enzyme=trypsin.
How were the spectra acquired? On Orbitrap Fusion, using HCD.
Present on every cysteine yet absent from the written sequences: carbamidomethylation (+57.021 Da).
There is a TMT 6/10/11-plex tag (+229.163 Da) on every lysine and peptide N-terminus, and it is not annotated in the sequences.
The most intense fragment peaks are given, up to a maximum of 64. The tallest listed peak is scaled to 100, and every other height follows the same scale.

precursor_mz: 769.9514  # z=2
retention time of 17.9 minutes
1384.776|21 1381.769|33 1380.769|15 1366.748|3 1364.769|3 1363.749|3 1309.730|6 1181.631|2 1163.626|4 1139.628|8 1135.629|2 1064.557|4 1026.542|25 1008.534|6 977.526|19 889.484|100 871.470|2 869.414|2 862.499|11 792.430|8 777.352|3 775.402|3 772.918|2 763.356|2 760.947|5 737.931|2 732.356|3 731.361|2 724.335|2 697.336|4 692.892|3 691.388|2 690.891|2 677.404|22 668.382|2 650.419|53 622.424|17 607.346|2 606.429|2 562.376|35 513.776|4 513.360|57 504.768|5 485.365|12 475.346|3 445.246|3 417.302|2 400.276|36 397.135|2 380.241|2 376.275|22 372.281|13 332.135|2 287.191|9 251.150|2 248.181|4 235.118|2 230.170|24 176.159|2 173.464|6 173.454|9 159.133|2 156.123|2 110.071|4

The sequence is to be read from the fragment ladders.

Precursor: m/z 769.9514; charge: 2+; neutral mass: 1537.888 Da.

y series, reading in from the C-terminus, initial value water plus a proton (19.018):
y1 376.275: +357.257 = K(+229.16)
y2 475.346: +99.071 = V
y3 562.376: +87.030 = S
y4 677.404: +115.028 = D
y5 792.430: +115.026 = D
y6 889.484: +97.054 = P
y7 1026.542: +137.058 = H
y8 1139.628: +113.086 = L/I
MH+ minus the last y ion: 399.27 = a gap, perhaps A + V, or G + L/I, after taking off the terminal +229.16

b series (read from the N-terminus; start 1.007, a proton):
b1 287.191: +286.184 = G with the terminal +229.16
b2 400.276: +113.085 = L/I
b3 513.360: +113.084 = L/I
b4 650.419: +137.059 = H
b6 862.499: +212.080 = a gap, perhaps D + P
b7 977.526: +115.027 = D
b8 1064.557: +87.031 = S
b9 1163.626: +99.069 = V
Spacing between the final b ion and MH+ minus water: 357.26 = K(+229.16)

The matched peptide is GLIHPDDSVK, calculated mass 1537.887 Da. Note that the steps do not separate L from I.

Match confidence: firm, 99%
Peak labels: immonium H at 110.071; whole tag at 230.170; internal-HP at 235.118; internal-IH at 251.150; b1 at 287.191; a2 at 372.281; y1 at 376.275; b2 at 400.276; y6²⁺ at 445.246; y2 at 475.346; a3 at 485.365; y7-H2O²⁺ at 504.768; b3 at 513.360; y7²⁺ at 513.776; y3 at 562.376; a4 at 622.424; b4 at 650.419; y4 at 677.404; p-H2O²⁺ at 760.947; y5-NH3 at 775.402; y5 at 792.430; b6 at 862.499; y6-H2O at 871.470; y6 at 889.484; b7 at 977.526; y7-H2O at 1008.534; y7 at 1026.542; b8 at 1064.557; a9 at 1135.629; y8 at 1139.628; b9 at 1163.626